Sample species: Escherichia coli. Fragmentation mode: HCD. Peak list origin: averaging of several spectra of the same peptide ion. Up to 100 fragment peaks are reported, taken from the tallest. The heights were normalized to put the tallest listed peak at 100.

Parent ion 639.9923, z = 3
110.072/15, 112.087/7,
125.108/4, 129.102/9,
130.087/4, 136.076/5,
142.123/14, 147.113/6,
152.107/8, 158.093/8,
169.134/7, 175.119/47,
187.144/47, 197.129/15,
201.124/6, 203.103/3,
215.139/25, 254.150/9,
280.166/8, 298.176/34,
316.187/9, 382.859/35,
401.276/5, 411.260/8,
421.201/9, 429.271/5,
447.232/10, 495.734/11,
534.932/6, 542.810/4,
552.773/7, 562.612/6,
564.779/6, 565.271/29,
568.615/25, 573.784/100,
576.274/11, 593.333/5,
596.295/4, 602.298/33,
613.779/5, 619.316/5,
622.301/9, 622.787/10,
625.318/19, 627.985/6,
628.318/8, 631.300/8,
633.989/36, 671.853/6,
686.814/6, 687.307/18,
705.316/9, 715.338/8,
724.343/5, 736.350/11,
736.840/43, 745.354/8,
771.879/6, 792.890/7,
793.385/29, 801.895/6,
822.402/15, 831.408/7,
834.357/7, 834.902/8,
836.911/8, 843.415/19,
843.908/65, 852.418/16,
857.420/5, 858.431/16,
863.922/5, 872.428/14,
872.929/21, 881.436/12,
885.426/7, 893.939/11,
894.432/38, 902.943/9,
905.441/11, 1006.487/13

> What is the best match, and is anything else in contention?
LTTIVEDRREEENSAR
Estimated confidence: very high, 99%

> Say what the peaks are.
imm. R-NH3 112.087, y1-NH3 158.093, y1 175.119, a2 187.144, b2-H2O 197.129, TT internal 203.103, b2 215.139, b3-H2O 298.176, b3 316.187, a4 401.276, b4-H2O 411.260, b4 429.271, y4 447.232, y8 2+ 495.734, y13 3+ 534.932, b9 2+ 542.810, y9-H2O 2+ 564.779, y9-NH3 2+ 565.271, y14 3+ 568.615, y9 2+ 573.784, y5 576.274, y15 3+ 602.298, y10-NH3 2+ 622.787, y10 2+ 631.300, prec-H2O 3+ 633.989, b11 2+ 671.853, y11-H2O 2+ 686.814, y6-H2O 687.307, y6 705.316, y12-NH3 2+ 736.840, y12 2+ 745.354, y13-H2O 2+ 792.890, y13 2+ 801.895, y7 834.357, b14 2+ 836.911, y14-H2O 2+ 843.415, y14-NH3 2+ 843.908, y14 2+ 852.418, b15-NH3 2+ 863.922, b15 2+ 872.428, b15 2+ 13C 872.929, y15-H2O 2+ 893.939, y15-NH3 2+ 894.432, y15 2+ 902.943